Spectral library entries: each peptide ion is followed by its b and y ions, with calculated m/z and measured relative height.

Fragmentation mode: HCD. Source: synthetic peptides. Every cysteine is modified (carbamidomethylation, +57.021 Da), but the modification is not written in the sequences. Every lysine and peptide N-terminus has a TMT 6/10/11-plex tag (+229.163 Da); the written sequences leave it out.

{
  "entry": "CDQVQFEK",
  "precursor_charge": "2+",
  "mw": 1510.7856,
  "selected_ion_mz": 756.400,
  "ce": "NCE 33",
  "mz": [376.276, 390.201, 505.228, 505.318, 633.286, 652.387, 732.355, 780.445, 860.413, 879.514, 1007.572, 1122.599, 1136.524],
  "intensity": [0.60, 0.28, 1.00, 0.24, 0.41, 0.35, 0.40, 0.41, 0.29, 0.16, 0.30, 0.13, 0.17],
  "ion": ["y1", "b1", "b2", "y2", "b3", "y3", "b4", "y4", "b5", "y5", "y6", "y7", "b7"]
}

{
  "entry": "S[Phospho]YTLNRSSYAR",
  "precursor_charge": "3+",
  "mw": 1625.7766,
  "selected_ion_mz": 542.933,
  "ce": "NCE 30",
  "mz": [175.119, 246.156, 370.196, 397.169, 409.219, 427.217, 483.759, 496.251, 522.758, 534.283, 583.283, 609.789, 615.815, 661.280, 691.321, 726.840],
  "intensity": [0.76, 0.06, 0.14, 0.42, 0.12, 0.38, 0.61, 0.39, 0.27, 0.51, 0.69, 0.09, 1.00, 0.13, 0.25, 0.46],
  "ion": ["y1", "y2", "y6++", "b1", "y3", "y7++", "y8++", "y4", "b6++", "y9++", "y5", "b8++", "y10++", "b3", "b9++", "b10++"]
}

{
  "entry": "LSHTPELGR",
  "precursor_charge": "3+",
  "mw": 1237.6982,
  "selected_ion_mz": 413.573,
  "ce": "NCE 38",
  "mz": [175.119, 232.140, 284.176, 286.164, 334.700, 343.254, 345.224, 430.286, 474.267, 532.801, 567.345, 571.320, 668.393, 672.367],
  "intensity": [0.29, 0.13, 0.36, 0.36, 0.19, 0.42, 0.57, 1.00, 0.36, 0.02, 0.18, 0.72, 0.01, 0.03],
  "ion": ["y1", "y2", "b3++", "y5++", "b4++", "b1", "y3", "b2", "y4", "b8++", "b3", "y5", "b4", "y6"]
}

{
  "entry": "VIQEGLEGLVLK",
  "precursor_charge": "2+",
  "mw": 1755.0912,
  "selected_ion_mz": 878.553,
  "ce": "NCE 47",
  "mz": [329.239, 376.276, 442.323, 489.360, 570.381, 588.428, 699.424, 756.445, 758.534, 869.529, 887.576, 998.572, 1055.593, 1168.677],
  "intensity": [1.00, 0.32, 0.29, 0.17, 0.14, 0.06, 0.08, 0.12, 0.03, 0.04, 0.01, 0.04, 0.05, 0.01],
  "ion": ["b1", "y1", "b2", "y2", "b3", "y3", "b4", "b5", "y5", "b6", "y6", "b7", "b8", "b9"]
}

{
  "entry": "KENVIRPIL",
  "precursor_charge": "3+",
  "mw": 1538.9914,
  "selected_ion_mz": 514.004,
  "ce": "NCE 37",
  "mz": [132.102, 245.186, 294.218, 342.239, 358.739, 415.760, 465.295, 498.340, 521.837, 599.887, 611.424, 648.414, 710.492, 824.535, 830.514, 929.582, 953.578, 1042.666],
  "intensity": [0.08, 0.04, 0.11, 0.13, 0.26, 0.51, 1.00, 0.09, 0.42, 0.09, 0.11, 0.02, 0.08, 0.11, 0.03, 0.02, 0.10, 0.02],
  "ion": ["y1", "y2", "b1++", "y3", "b2++", "b3++", "b4++", "y4", "b5++", "b6++", "y5", "b7++", "y6", "y7", "b3", "b4", "y8", "b5"]
}

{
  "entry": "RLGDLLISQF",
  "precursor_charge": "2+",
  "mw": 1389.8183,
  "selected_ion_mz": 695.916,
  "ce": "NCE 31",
  "mz": [166.086, 294.145, 381.177, 386.271, 392.748, 449.290, 505.832, 549.348, 613.377, 671.404, 720.429, 784.488, 897.572, 1010.656, 1097.688, 1225.747],
  "intensity": [0.21, 0.14, 0.20, 0.08, 0.19, 0.82, 0.87, 0.57, 1.00, 0.68, 0.06, 0.24, 0.81, 0.70, 0.35, 0.06],
  "ion": ["y1", "y2", "y3", "b1", "b5++", "b6++", "b7++", "b8++", "b9++", "b4", "y6", "b5", "b6", "b7", "b8", "b9"]
}

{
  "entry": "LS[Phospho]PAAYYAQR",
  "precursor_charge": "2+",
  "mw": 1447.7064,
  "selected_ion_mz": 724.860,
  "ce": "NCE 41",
  "mz": [175.119, 303.178, 343.254, 374.215, 510.253, 537.278, 607.305, 678.343, 700.341, 749.380, 771.378, 842.416, 939.468],
  "intensity": [1.00, 0.16, 0.54, 0.15, 0.04, 0.10, 0.02, 0.05, 0.07, 0.07, 0.06, 0.06, 0.21],
  "ion": ["y1", "y2", "b1", "y3", "b2", "y4", "b3", "b4", "y5", "b5", "y6", "y7", "y8"]
}

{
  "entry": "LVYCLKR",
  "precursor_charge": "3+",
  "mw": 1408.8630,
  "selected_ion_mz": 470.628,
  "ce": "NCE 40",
  "mz": [175.119, 266.692, 323.234, 343.254, 403.249, 442.323, 484.781, 532.377, 534.315, 605.386, 618.383, 645.461, 765.417, 805.492, 878.501, 968.555, 1067.623],
  "intensity": [0.76, 0.03, 0.05, 0.72, 0.04, 1.00, 0.11, 0.02, 0.27, 0.56, 0.19, 0.03, 0.26, 0.07, 0.08, 0.14, 0.09],
  "ion": ["y1", "y2++", "y3++", "b1", "y4++", "b2", "y5++", "y2", "y6++", "b3", "b6++", "y3", "b4", "y4", "b5", "y5", "y6"]
}

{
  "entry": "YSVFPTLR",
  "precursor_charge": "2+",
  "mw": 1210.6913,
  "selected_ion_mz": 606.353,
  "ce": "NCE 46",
  "mz": [175.119, 288.203, 389.251, 393.234, 480.266, 486.303, 579.334, 633.372, 726.402, 732.440, 819.472, 823.455, 924.503],
  "intensity": [0.96, 0.13, 0.02, 0.34, 1.00, 0.20, 0.91, 0.10, 0.52, 0.05, 0.13, 0.01, 0.02],
  "ion": ["y1", "y2", "y3", "b1", "b2", "y4", "b3", "y5", "b4", "y6", "y7", "b5", "b6"]
}

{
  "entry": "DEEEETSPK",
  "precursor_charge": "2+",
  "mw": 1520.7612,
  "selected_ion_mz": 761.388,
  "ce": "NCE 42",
  "mz": [345.197, 376.276, 473.328, 474.240, 560.361, 603.282, 661.408, 732.325, 790.451, 861.368, 919.493, 962.415, 1049.447],
  "intensity": [0.46, 0.24, 1.00, 0.29, 0.29, 0.36, 0.21, 0.37, 0.10, 0.48, 0.07, 0.29, 0.18],
  "ion": ["b1", "y1", "y2", "b2", "y3", "b3", "y4", "b4", "y5", "b5", "y6", "b6", "b7"]
}

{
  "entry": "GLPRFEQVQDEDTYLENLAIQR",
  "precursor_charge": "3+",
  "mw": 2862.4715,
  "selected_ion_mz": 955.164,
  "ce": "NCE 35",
  "mz": [175.119, 287.192, 303.178, 327.218, 400.276, 400.753, 416.262, 465.274, 487.299, 529.303, 578.837, 600.383, 642.867, 653.430, 700.380, 714.426, 764.901, 822.415, 843.468, 872.939, 929.541, 954.470, 956.552, 1011.013, 1057.599, 1075.534, 1119.616, 1132.555, 1156.668, 1189.097, 1220.663, 1224.616, 1232.609, 1281.158, 1284.726, 1289.151, 1335.690, 1345.187, 1399.753, 1464.733, 1528.796, 1579.760, 1643.823, 1707.818, 1744.870, 1806.887, 1934.945],
  "intensity": [0.34, 0.10, 0.11, 0.10, 0.25, 0.02, 0.10, 0.21, 0.19, 0.17, 0.12, 0.11, 0.23, 0.02, 1.00, 0.35, 0.21, 0.90, 0.40, 0.40, 0.07, 0.36, 0.38, 0.18, 0.07, 0.21, 0.26, 0.23, 0.07, 0.08, 0.52, 0.07, 0.08, 0.03, 0.04, 0.01, 0.18, 0.09, 0.05, 0.26, 0.01, 0.13, 0.05, 0.05, 0.01, 0.02, 0.01],
  "ion": ["y1", "b1", "y2", "b4++", "b2", "b5++", "y3", "b6++", "y4", "b7++", "b8++", "y5", "b9++", "b4", "b10++", "y6", "b11++", "b12++", "y7", "b13++", "b6", "b14++", "y8", "b15++", "b7", "b16++", "y9", "b17++", "b8", "b18++", "y10", "b19++", "y20++", "b20++", "b9", "y21++", "y11", "b21++", "b10", "y12", "b11", "y13", "b12", "y14", "b13", "y15", "y16"]
}

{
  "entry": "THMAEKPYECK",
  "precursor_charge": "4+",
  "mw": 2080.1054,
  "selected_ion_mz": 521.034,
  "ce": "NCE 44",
  "mz": [234.642, 300.162, 331.218, 335.681, 376.276, 386.223, 400.202, 468.277, 536.306, 578.831, 599.317, 641.865, 665.349, 670.354, 741.905, 799.397, 828.412, 925.465],
  "intensity": [0.21, 0.16, 0.34, 0.13, 0.37, 0.03, 0.04, 1.00, 0.36, 0.09, 0.10, 0.06, 0.24, 0.05, 0.02, 0.08, 0.12, 0.15],
  "ion": ["b2++", "b3++", "b1", "b4++", "y1", "b6+++", "b5++", "b2", "y2", "b6++", "b3", "y6++", "y3", "b4", "y8++", "b5", "y4", "y5"]
}

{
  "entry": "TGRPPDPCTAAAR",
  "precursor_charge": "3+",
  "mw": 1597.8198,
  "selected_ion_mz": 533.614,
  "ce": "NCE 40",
  "mz": [175.119, 246.156, 272.674, 317.193, 321.200, 331.218, 369.727, 373.684, 388.239, 427.240, 475.766, 489.278, 544.340, 555.782, 606.301, 634.812, 641.824, 649.309, 677.343, 712.861, 746.361, 853.473, 861.388, 958.441, 1055.494],
  "intensity": [0.27, 0.02, 0.08, 0.02, 0.01, 0.05, 0.02, 0.03, 0.06, 1.00, 0.01, 0.07, 0.02, 0.02, 0.05, 0.01, 0.10, 0.05, 0.06, 0.03, 0.88, 0.02, 0.02, 0.02, 0.06],
  "ion": ["y1", "y2", "b3++", "y3", "b4++", "b1", "b5++", "y7++", "b2", "b6++", "b7++", "y5", "b3", "b8++", "y11++", "y12++", "b10++", "y6", "b11++", "b12++", "y7", "b6", "y8", "y9", "y10"]
}